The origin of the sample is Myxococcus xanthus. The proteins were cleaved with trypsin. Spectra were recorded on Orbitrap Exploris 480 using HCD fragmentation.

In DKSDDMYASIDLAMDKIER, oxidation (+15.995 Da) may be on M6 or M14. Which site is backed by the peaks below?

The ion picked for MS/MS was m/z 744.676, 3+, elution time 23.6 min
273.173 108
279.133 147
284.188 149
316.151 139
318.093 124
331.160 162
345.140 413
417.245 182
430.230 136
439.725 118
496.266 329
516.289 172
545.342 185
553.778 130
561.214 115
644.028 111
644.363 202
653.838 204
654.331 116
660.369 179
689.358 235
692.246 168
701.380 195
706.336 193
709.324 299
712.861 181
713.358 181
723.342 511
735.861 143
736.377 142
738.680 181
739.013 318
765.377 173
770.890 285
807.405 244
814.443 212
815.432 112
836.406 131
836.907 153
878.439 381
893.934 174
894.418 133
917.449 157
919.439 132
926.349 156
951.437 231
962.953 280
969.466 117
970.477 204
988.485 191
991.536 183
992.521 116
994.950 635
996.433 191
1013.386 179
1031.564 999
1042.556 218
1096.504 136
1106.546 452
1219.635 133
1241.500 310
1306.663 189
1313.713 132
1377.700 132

M14 accounts for y(8)++ at 496.266, y(7)+ at 878.439 and y(9)+ at 1106.546, which M6 cannot do. The residue carrying it is M14: DKSDDMYASIDLAM[+15.9949]DKIER.

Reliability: high, 99%
Interpreted peaks: 273.173 y(4)++ | 316.151 SID internal | 318.093 SDD internal | 331.160 b(3)+ | 417.245 y(3)+ | 439.725 y(7)++ | 496.266 y(8)++ | 545.342 y(4)+ | 553.778 y(9)++ | 561.214 b(5)+ | 653.838 y(11)++ | 660.369 y(5)+ | 689.358 y(12)++ | 692.246 b(6)+ | 706.336 y(18)+++ | 723.342 precursor-CH4SO+++ | 738.680 precursor-H2O+++ | 739.013 precursor-NH3+++ | 770.890 y(13)++ | 807.405 y(6)+ | 814.443 y(7)-CH4SO+ | 836.406 y(14)++ | 836.907 y(14)++ M+1 | 878.439 y(7)+ | 893.934 y(15)++ | 919.439 y(16)-CH4SO++ | 926.349 b(8)+ | 951.437 y(16)++ | 962.953 y(17)-CH4SO++ | 991.536 y(8)+ | 994.950 y(17)++ | 1013.386 b(9)+ | 1042.556 y(9)-CH4SO+ | 1106.546 y(9)+ | 1219.635 y(10)+ | 1241.500 b(11)+ | 1306.663 y(11)+ | 1313.713 y(12)-CH4SO+ | 1377.700 y(12)+